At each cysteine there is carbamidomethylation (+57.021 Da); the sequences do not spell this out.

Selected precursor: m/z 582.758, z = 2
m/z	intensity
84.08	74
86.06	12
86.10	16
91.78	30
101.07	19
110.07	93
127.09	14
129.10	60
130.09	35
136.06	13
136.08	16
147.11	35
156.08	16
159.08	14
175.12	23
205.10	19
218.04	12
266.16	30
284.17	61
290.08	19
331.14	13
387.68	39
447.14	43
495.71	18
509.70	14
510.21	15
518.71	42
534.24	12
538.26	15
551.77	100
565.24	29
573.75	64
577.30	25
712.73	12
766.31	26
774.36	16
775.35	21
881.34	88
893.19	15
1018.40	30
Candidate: TMDRFDDHK
Est. probability: 90%
Monoisotopic mass: 1163.5030 Da
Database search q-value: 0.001
Source protein: V-type proton ATPase subunit S1 (Atp6ap1, Q9R1Q9)
Protein positions: 445-453
Species: Mus musculus
Observed mass: 1163.501 Da
Order taken from the database: T1-D6
Fragment matches: H immonium at 110.07, b7 at 881.34, K-NH3 immonium at 84.08, precursor-H2O^2 at 573.75, y2 at 284.17, y1-H2O at 129.10, y1 at 147.11, y1-NH3 at 130.09, b8 at 1018.40, y2-H2O at 266.16, b6 at 766.31, a2 at 205.10, b8^2 isotope at 510.21, b8^2 at 509.70

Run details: The sample under study is from Mus musculus. Experimental condition: material: retina; genotype: Pde6b rd10 homozygous; health: retinitis pigmentosa model; time: postnatal day 38; setting: dark rearing to postnatal day 28, then cyclic light rearing for 9 days; sex: female. The proteins had been digested by trypsin. MS/MS on Q Exactive, fragmentation by HCD.